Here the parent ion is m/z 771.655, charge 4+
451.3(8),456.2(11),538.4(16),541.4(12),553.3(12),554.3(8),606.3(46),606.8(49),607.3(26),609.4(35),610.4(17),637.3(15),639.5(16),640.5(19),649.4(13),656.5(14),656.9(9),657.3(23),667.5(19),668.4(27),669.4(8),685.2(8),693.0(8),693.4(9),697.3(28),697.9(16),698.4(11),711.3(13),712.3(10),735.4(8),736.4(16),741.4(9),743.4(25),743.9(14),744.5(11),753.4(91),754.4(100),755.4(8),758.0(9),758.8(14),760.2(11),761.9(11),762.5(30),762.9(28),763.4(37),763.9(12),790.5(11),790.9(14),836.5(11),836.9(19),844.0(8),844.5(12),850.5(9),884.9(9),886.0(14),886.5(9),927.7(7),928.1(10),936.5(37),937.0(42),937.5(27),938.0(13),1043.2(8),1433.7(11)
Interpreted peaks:
451.3	y1 +K[iTRAQ8plex]
538.4	y2 +S
609.4	y3 +A
606.3	y9^2
649.4	y10^2 +S
693.0	y11^2 +S
743.4	y12^2 +T
836.9	y14^2 +SV
886.0	y15^2 +V
936.5	y16^2 +T
711.3	b4
606.8	b9^2
850.5	b14^2
927.7	y16-H2O^2
790.9	b13-H2O^2
610.4	y3 isotope
Plausible peptides:
1. [iTRAQ8plex]-M[Oxidation]SGDLSSN[Deamidated]VTVSVTSSTISSNVASK[iTRAQ8plex] (moderate)
2. [iTRAQ8plex]-M[Oxidation]SGDLSSNVTVSVTSSTISSNVASK[iTRAQ8plex] at M+1 (very weak)
Organism: Homo sapiens
Measured neutral mass: 3082.591 Da

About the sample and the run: Sample species: Homo sapiens. The sample: material: brain frontal lobe extract; clinical group: non-dementia postmortem; extract: streptavidin affinity capture eluate with biotinylated somatostatin peptide baits; mixed baits: SST28, SST14, SST14Δ7–10 control. Digestion was done with trypsin. Instrument: Orbitrap Fusion ETD (fragmentation by CID). Fragment m/z values are accurate only to about 0.5.